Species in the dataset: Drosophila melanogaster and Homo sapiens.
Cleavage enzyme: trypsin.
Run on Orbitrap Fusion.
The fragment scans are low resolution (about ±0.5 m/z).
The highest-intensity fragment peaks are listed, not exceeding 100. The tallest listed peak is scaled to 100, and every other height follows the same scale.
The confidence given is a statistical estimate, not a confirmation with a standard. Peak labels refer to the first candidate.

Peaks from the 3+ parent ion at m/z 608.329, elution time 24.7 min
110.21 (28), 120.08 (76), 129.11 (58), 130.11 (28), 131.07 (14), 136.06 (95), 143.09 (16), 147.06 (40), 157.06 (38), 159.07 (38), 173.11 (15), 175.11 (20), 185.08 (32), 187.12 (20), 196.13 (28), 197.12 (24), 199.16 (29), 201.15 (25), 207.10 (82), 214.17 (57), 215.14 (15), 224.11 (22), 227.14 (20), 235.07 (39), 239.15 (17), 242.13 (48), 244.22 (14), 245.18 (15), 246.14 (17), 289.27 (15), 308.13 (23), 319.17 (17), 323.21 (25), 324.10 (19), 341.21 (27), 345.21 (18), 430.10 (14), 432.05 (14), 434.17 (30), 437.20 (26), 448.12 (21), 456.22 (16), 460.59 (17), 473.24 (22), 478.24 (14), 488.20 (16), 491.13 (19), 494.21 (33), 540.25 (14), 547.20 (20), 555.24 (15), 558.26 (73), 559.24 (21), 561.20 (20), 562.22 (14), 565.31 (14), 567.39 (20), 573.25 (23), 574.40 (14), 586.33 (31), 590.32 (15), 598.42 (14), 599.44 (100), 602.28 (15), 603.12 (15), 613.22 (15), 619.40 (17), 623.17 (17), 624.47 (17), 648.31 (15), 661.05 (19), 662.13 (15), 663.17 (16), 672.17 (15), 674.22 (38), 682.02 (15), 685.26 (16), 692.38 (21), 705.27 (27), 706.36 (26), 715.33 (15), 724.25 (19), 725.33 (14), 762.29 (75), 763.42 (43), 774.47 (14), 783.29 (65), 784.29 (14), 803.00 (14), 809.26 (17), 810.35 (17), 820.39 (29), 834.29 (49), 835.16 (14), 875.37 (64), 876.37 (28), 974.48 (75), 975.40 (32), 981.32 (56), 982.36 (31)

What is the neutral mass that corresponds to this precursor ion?
The expression (m/z − 1.00728) × 3 evaluates to 1821.965 Da.

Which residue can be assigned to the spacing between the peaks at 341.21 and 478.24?
The spacing of 137.03 matches histidine (H), whose residue mass is 137.06.

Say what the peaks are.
{"y1": 147.06, "y2": 246.14, "y3": 345.21, "y4": 473.24, "y5": 586.33, "y6": 685.26, "y10^2+": 558.26, "y15^2+": 834.29, "b2": 157.06, "b4": 341.21, "b5": 478.24, "b6^2+": 289.27, "b12^2+": 619.40, "b4-H2O": 323.21, "a3": 242.13, "a2 or y1-H2O": 129.11, "imm(H)": 110.21}

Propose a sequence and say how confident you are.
{"VGIAHVMADEDVIQVVK": "high"}

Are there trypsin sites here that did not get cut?
None present.